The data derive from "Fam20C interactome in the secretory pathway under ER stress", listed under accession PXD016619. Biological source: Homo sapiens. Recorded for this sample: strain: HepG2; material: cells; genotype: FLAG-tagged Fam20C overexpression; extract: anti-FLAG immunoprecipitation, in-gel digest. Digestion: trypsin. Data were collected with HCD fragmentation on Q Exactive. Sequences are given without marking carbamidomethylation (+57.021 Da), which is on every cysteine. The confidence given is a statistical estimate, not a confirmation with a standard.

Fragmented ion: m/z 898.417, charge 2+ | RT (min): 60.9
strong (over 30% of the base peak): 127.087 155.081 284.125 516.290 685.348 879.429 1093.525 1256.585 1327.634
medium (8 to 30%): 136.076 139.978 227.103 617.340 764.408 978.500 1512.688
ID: GPEGQAYDVDFTPPFR
Est. probability: 0.99
Mods: none | Chemical formula: C82H114N20O26 | Explained intensity: 86% | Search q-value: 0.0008 | Taxon: Homo sapiens | Precursor neutral mass: 1794.819 Da | Cleavage: one end was not made by the enzyme
Fragment ions: 127.09 a2, 136.08 Imm-Y, 155.08 b2, 227.10 internal-PE, 284.13 b3, 516.29 y4, 617.34 y5, 764.41 y6, 879.43 y7, 978.50 y8, 1093.53 y9, 1256.59 y10, 1327.63 y11, 1512.69 y13